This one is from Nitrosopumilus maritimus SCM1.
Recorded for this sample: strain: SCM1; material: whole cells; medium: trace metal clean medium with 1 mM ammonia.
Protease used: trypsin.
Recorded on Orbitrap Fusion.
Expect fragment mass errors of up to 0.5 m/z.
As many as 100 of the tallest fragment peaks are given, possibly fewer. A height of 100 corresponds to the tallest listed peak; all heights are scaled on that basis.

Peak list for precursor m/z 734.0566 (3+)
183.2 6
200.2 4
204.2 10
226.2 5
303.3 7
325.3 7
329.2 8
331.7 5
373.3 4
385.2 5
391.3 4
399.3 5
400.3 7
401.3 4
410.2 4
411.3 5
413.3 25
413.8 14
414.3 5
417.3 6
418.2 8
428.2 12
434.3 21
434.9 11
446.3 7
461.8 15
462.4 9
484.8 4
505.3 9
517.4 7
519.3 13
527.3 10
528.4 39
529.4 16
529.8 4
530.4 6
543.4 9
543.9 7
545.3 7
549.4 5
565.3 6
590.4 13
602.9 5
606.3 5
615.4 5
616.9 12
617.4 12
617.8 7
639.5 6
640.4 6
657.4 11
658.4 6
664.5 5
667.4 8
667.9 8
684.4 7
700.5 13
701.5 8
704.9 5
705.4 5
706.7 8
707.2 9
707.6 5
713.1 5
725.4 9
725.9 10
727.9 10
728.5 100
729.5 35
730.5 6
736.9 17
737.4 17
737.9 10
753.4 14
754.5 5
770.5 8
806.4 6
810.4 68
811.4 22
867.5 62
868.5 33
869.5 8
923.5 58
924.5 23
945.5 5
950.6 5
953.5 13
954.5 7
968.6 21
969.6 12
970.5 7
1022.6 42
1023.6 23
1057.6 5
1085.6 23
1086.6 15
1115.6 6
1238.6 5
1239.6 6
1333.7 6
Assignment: YPRPTLPPYM(+15.99)TPIEPQVGK
Reliability: 99%
Modified residues: oxidation on M10
Molecular formula: C102H158N24O28S
Precursor error: +3.7 ppm
Share of listed intensity explained: 47%
Bond coverage: 12 of 18
Labelled peaks:
- 204.2: y2
- 303.3: y3
- 329.2: y6++
- 399.3: b3-H2O
- 400.3: b3-NH3
- 413.3: y4-H2O or b7++
- 417.3: b3
- 434.3: y8++
- 461.8: b8++
- 484.8: y9++
- 528.4: y5
- 529.4: y5 isotope
- 543.4: b9++
- 615.4: b5
- 616.9: b10++
- 639.5: y6-H2O
- 657.4: y6
- 667.4: b11++
- 700.5: a6
- 728.5: b6
- 729.5: b6 isotope
- 736.9: y13++
- 753.4: y7-NH3
- 754.5: y7-NH3 isotope
- 770.5: y7
- 867.5: y8
- 868.5: y8 isotope
- 950.6: y9-H2O
- 968.6: y9
- 969.6: y9 isotope
- 1085.6: b9
- 1086.6: b9 isotope
- 1115.6: y10
- 1333.7: b11